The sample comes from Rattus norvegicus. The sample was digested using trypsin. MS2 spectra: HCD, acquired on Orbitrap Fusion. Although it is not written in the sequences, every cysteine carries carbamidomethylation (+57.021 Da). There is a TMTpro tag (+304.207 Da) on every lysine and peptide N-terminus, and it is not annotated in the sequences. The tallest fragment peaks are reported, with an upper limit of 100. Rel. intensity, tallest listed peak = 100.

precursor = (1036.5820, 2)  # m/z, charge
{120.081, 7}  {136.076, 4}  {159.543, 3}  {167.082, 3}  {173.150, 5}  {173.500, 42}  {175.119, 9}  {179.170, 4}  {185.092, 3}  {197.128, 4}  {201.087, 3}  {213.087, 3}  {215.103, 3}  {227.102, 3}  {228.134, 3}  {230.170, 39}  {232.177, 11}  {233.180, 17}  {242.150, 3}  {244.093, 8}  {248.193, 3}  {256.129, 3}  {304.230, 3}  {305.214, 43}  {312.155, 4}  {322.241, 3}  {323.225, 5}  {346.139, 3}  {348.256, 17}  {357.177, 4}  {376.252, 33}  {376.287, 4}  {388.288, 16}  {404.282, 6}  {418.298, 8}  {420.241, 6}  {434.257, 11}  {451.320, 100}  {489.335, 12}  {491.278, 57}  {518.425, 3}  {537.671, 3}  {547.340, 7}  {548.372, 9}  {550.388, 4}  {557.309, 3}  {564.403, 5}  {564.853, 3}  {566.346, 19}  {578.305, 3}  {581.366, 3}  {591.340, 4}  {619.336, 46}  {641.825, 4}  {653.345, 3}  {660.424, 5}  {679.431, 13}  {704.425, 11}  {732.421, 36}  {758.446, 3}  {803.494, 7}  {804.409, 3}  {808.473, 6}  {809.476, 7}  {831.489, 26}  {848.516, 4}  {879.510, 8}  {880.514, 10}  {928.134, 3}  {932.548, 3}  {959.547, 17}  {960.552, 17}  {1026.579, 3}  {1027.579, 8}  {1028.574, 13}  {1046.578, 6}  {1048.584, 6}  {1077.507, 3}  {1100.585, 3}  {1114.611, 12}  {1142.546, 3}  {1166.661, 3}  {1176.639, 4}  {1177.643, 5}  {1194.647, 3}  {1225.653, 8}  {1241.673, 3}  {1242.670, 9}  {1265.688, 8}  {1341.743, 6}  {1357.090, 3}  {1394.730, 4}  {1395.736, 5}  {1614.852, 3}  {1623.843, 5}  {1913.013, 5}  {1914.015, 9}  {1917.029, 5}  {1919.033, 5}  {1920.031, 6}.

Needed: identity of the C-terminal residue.
Lysine (K)

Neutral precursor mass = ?
First m/z − 1.00728, then × 2: 2071.149 Da.

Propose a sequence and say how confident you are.
ADQLVQSFAELDK (prob. 0.99)

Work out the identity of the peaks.
451.320 y1 | 566.346 y2 | 679.431 y3 | 808.473 y4 | 879.510 y5 | 1026.579 y6 | 557.309 y7++ | 1241.673 y8 | 376.252 b1 | 491.278 b2 | 619.336 b3 | 732.421 b4 | 831.489 b5 | 959.547 b6 | 1046.578 b7 | 1028.574 b7-H2O | 348.256 a1 | 591.340 a3 | 704.425 a4 | 803.494 a5 | 1027.579 prec-H2O++ | 201.087 internal AE | 228.134 internal VQ | 242.150 internal QL | 244.093 internal DQ | 357.177 internal DQL | 120.081 imm. F | 305.214 whole tag | 960.552 b6 isotope